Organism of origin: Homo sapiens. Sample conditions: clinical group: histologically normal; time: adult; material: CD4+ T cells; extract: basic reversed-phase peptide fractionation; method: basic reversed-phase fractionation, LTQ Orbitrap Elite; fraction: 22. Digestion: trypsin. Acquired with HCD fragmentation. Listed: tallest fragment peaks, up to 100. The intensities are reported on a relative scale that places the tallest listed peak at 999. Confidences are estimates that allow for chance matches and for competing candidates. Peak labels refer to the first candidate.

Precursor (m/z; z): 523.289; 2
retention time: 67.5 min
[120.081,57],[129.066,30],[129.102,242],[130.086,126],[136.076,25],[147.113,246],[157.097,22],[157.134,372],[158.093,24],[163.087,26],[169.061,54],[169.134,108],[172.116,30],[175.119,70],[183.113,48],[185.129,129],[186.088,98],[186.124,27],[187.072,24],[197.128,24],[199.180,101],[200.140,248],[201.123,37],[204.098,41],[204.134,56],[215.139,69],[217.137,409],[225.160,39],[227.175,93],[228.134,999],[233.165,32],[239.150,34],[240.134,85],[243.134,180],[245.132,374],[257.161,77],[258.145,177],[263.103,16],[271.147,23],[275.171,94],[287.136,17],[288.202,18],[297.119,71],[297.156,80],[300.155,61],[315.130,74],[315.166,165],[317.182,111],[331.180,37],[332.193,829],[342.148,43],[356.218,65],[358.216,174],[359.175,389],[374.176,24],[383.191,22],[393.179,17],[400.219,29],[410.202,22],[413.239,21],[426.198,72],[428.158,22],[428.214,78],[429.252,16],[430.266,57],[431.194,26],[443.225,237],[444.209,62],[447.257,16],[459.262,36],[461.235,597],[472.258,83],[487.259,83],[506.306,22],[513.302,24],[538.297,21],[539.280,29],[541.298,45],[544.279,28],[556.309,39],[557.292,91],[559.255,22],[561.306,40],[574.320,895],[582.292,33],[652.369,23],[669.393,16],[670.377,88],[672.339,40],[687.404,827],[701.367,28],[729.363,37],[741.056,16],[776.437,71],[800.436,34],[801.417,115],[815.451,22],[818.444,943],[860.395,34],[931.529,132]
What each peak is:
228.134  b2+
818.444  y7+
574.320  y5+
332.193  y3+
687.404  y6+
461.235  y4+
217.137  internal IM-CO
359.175  b3+
245.132  internal IM
200.140  a2+
147.113  y1+
129.102  y1-H2O+
443.225  y4-H2O+
243.134  internal LE
258.145  y2-NH3+
358.216  internal IML
315.166  y3-NH3+
931.529  y8+
130.086  y1-NH3+
801.417  y7-NH3+
199.180  internal LL-CO
186.088  internal GQ
275.171  y2+
227.175  internal LL
557.292  y5-NH3+
670.377  y6-NH3+
472.258  b4+
487.259  internal MLLE
428.214  internal LEGQ
257.161  y2-H2O+
315.130  internal EGQ
297.119  internal EGQ-H2O
215.139  internal LE-CO
356.218  internal LLE
444.209  y4-NH3+
300.155  internal LEG
169.061  internal EG-H2O
556.309  y5-H2O+
331.180  a3+
800.436  y7-H2O+
158.093  internal GQ-CO
187.072  internal EG
413.239  internal LLEG
669.393  y6-H2O+
Match: [Carbamyl]-AIMLLEGQK (0.99)
Mods: carbamylation on the N-terminus
Formula: C45H80N12O14S
Intensity explained: 80%
Protein match: Epimerase family protein SDR39U1 (SDR39U1, Q9NRG7)
Species: Homo sapiens
Neutral mass: 1044.563 Da